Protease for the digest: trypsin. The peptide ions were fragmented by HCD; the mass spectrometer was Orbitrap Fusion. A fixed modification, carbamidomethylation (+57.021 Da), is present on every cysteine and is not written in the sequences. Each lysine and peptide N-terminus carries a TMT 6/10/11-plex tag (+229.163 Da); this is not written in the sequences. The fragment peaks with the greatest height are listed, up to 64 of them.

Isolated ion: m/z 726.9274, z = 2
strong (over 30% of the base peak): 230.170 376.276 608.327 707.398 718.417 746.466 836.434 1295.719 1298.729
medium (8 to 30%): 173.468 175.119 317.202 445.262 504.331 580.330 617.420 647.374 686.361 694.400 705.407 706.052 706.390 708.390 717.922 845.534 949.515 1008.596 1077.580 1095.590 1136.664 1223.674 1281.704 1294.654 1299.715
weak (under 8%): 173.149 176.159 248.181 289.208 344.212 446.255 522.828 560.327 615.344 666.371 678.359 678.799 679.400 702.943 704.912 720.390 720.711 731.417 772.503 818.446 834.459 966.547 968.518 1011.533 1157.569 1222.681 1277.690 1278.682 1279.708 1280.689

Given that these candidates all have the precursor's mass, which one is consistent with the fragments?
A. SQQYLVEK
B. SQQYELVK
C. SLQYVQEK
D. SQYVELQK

Final answer: D, SQYVELQK. Matching the b and y ions to the spectrum gives 6 for A, 6 for B, 4 for C and 14 for D.

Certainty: very strong, 99%
Matched peaks: cleaved tag = 230.170; b5 = 836.434; p-17^2 = 718.417; y1 = 376.276; b4 = 707.398; y4 = 746.466; b3 = 608.327; y3 = 617.420; b6 = 949.515; p-18^2 = 717.922; y6 = 1008.596; y5 = 845.534; b7 = 1077.580; b2 = 445.262; y2 = 504.331; b1 = 317.202; y7 = 1136.664; a3 = 580.330; a4 = 679.400; a1 = 289.208; y7-17^2 = 560.327